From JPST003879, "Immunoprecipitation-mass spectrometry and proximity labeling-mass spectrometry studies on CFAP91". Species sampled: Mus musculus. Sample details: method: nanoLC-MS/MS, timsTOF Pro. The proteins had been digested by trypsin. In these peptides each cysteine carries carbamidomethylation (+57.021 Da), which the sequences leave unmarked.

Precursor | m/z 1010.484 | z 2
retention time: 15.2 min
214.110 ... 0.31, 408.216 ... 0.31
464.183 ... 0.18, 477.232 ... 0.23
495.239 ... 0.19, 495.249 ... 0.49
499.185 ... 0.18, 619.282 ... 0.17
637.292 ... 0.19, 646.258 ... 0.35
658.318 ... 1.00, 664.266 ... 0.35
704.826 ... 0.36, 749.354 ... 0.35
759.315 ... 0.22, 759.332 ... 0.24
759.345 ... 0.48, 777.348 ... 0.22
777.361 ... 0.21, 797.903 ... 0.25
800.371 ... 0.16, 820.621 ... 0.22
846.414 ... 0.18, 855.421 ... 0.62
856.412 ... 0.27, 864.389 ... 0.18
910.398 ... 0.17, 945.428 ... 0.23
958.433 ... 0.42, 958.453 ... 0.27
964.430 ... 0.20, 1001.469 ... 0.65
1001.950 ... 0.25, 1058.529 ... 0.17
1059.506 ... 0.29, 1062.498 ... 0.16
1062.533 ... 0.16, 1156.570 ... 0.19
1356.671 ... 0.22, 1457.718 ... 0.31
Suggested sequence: FYDHTLSVVNWYSNFK [very strong]
Elemental formula: C97H130N22O26 | Calculated monoisotopic mass: 2018.9527 Da | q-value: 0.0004 | Protein match: Cilia- and flagella-associated protein 251 (Cfap251, E9Q743) | Protein's organism: Mus musculus | Observed mass: 2018.953 Da
Labelled peaks:
495.249: y4
646.258: b5-H2O
658.318: y5
664.266: b5
749.354: a6
759.345: b6-H2O
777.361: b6
797.903: y13²⁺
846.414: y14-H2O²⁺
855.421: y14²⁺
864.389: b7
945.428: b8-H2O
958.433: y7
1001.469: precursor-H2O²⁺
1062.533: b9
1156.570: y9
1356.671: y11
1457.718: y12